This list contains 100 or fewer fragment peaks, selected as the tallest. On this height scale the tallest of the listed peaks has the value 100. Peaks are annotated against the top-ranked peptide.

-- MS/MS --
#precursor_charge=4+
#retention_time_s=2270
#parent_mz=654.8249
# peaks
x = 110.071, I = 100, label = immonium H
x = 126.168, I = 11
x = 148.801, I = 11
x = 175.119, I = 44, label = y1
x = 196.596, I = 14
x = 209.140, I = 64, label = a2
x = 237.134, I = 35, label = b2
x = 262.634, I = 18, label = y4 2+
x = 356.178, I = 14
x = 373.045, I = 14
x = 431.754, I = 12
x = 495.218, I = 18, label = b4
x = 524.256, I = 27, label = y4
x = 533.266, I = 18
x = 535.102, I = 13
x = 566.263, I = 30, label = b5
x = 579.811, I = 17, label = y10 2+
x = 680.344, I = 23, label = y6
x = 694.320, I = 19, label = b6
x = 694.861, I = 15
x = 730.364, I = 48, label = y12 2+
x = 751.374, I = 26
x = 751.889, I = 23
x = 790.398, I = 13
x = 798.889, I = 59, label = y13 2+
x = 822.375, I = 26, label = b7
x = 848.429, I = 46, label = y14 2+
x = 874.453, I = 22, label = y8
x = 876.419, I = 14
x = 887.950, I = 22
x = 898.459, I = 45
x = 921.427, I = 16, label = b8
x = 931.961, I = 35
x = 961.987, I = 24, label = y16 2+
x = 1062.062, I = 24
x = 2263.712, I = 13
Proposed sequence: HVEEAQQVVHWDRQPPGVPHDR
Reliability: firm, 99%
Close rivals: -
PTMs: none
Molecular formula: C114H170N38O34
Error: -1.4 ppm
Explained intensity: 65%
Backbone bonds with an ion: 13 of 21
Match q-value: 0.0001
Species: Homo sapiens
Observed mass: 2615.270 Da

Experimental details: Organism: Homo sapiens. Recorded for this sample: material: urine; method: Orbitrap Exploris 480, FAIMS 3 compensation voltages, 180 min gradient. Protease used: trypsin. Fragmentation technique: HCD.